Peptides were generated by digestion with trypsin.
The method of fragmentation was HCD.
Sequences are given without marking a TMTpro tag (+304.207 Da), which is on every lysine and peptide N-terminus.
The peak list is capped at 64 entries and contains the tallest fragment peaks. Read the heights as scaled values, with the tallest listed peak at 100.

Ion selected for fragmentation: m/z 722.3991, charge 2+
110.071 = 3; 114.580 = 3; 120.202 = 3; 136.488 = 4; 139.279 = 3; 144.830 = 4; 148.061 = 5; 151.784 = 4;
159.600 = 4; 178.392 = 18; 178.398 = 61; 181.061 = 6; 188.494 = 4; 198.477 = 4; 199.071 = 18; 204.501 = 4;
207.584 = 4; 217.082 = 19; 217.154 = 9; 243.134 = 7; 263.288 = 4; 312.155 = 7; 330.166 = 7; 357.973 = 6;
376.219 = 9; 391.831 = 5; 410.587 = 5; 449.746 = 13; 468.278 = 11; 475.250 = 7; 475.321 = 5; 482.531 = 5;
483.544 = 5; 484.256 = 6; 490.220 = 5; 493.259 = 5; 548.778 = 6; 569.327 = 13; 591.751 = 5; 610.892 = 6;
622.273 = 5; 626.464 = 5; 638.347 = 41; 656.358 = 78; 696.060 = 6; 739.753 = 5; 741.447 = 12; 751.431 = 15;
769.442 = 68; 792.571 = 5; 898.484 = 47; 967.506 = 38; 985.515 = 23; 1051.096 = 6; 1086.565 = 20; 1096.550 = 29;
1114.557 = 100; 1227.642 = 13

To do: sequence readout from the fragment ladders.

Precursor (2+) at m/z 722.3991: neutral mass 1442.784 Da.

b ladder (N-terminus first), start = proton (1.007):
b1 468.278: +467.271 = Y with the terminal +304.21
b2 569.327: +101.049 = T
b3 656.358: +87.031 = S
b4 769.442: +113.084 = L/I
b5 898.484: +129.042 = E
b6 985.515: +87.031 = S
b7 1114.557: +129.042 = E
b8 1227.642: +113.085 = L/I
Remaining mass between the last b ion and MH+ - H2O: 198.14 = a mass that would fit V + V

Sequence with mass gaps: YTSLESEL{198.14}. L = Leu or Ile.

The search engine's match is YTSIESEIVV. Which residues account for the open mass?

VV weighs 198.137, for the gap of 198.14.
The whole peptide comes to 1442.783 Da, against 1442.784 measured.

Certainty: confident
Peak annotations:
1114.56	b(7)
656.36	b(3)
769.44	b(4)
898.48	b(5)
638.35	b(3)-H2O
967.51	b(6)-H2O
1096.55	b(7)-H2O
985.52	b(6)
1086.57	a(7)
217.08	int ES
199.07	int ES-H2O
751.43	b(4)-H2O
569.33	b(2)
1227.64	b(8)
741.45	a(4)
468.28	b(1)
217.15	y(2)
330.17	int SIE
312.16	int SIE-H2O
243.13	int IE